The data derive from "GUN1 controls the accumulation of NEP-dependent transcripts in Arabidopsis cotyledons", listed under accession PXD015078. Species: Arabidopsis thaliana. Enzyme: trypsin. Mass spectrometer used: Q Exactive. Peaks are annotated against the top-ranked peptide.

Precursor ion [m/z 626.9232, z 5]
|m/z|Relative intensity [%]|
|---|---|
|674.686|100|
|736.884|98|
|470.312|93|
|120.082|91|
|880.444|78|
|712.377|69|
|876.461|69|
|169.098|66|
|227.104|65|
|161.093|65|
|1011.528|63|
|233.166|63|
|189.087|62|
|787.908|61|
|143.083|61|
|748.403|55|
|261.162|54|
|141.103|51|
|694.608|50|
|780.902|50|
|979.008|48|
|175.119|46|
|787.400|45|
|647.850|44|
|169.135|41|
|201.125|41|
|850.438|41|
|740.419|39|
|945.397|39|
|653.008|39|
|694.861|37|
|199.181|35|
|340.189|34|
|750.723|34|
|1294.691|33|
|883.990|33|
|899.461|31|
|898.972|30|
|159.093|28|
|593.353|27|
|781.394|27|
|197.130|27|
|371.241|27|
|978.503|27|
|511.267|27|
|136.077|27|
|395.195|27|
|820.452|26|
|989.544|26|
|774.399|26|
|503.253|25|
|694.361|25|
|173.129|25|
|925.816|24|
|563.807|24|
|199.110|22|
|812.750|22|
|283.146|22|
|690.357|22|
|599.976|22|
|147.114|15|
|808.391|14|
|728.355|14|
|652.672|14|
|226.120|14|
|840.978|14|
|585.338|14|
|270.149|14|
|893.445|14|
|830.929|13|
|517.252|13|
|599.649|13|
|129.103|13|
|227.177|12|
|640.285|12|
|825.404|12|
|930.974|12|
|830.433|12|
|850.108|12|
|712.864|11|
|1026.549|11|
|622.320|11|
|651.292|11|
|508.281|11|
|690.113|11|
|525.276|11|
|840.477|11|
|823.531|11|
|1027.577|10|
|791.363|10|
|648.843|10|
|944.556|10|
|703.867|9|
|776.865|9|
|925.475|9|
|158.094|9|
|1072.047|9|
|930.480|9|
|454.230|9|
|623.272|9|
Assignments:
ion	m/z
y1 +R	175.119
y3 +PV	371.241
y4 +V	470.312
y5 +D	585.338
y6 +Y	748.403
y7 +Q	876.461
y8 +I	989.544
y9++ +H	563.807
y11 +PA	1294.691
y11++	647.850
y12++ +E	712.377
y13++ +H	780.902
y14++ +V	830.433
y15++ +H	898.972
y15+++	599.649
y17++ +PQ	1011.528
y17+++	674.686
y19+++ +DL	750.723
y20+++ +A	774.399
y22+++ +LN	850.108
y24+++ +PE	925.475
b2 +ST	189.087
b5 +PAP	454.230
y1-NH3	158.094
y12-NH3++	703.867
a2	161.093
internal PEL	340.189
internal PAPE	395.195
internal PAPEL	508.281
internal PAPELN	622.320
internal PQHVHE	728.355
immonium Y	136.077
y14++ isotope	830.929
y24+++ isotope	925.816
Proposed sequence: STPAPELNADLPQHVHEPAHIQYDVPVR (99%)
Intensity explained: 38%
Measured neutral mass: 3129.580 Da
Stretches of unproven order: S1-T2, P3-A4, L7-N8, D10-L11, P12-Q13, P18-A19, P26-V27